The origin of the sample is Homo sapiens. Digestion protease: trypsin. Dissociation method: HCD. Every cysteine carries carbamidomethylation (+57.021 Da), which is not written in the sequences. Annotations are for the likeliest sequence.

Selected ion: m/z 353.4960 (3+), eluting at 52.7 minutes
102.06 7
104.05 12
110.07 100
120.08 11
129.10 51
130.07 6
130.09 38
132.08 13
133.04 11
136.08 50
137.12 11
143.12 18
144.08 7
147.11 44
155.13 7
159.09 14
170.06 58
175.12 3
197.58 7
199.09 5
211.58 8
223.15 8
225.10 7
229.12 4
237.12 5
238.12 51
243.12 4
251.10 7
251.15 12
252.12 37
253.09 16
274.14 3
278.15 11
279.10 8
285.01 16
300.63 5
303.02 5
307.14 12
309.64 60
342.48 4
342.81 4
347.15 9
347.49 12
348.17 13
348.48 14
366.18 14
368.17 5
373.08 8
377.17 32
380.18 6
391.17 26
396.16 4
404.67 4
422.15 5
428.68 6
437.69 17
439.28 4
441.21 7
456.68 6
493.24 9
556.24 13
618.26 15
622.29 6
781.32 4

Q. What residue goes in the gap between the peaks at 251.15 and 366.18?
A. The two peaks differ by 115.03; this matches asparagine (N) with deamidation, residue mass 115.03.

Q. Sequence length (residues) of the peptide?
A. It contains 8 residues.

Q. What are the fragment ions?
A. 147.11 -> y1 +K, 278.15 -> y2 +M, 441.21 -> y3 +Y, 556.24 -> y4 +D, 347.15 -> y5(2+) +H, 404.67 -> y6(2+) +N[Deamidated], 251.15 -> b2 +HL, 366.18 -> b3 +N[Deamidated], 252.12 -> b4(2+) +H, 618.26 -> b5 +D, 309.64 -> b5(2+), 781.32 -> b6 +Y, 391.17 -> b6(2+), 129.10 -> y1-H2O, 130.09 -> y1-NH3, 396.16 -> y6-NH3(2+), 348.17 -> b3-H2O, 243.12 -> b4-H2O(2+), 300.63 -> b5-H2O(2+), 223.15 -> a2, 347.49 -> precursor-H2O(3+), 225.10 -> internal N[Deamidated]H-CO, 229.12 -> internal LN[Deamidated], 251.10 -> internal DY-CO, 253.09 -> internal N[Deamidated]H, 279.10 -> internal DY, 104.05 -> imm M, 110.07 -> imm H, 136.08 -> imm Y

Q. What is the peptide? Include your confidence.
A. HLN[Deamidated]HDYMK
Reliability: confident
Competing matches: nothing close

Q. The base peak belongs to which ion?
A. You are looking at imm H at m/z 110.07, which corresponds to the immonium ion of histidine.

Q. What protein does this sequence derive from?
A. Protein Niban 1 (NIBAN1, Q9BZQ8), residues 197 to 204.

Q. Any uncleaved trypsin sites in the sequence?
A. None were missed.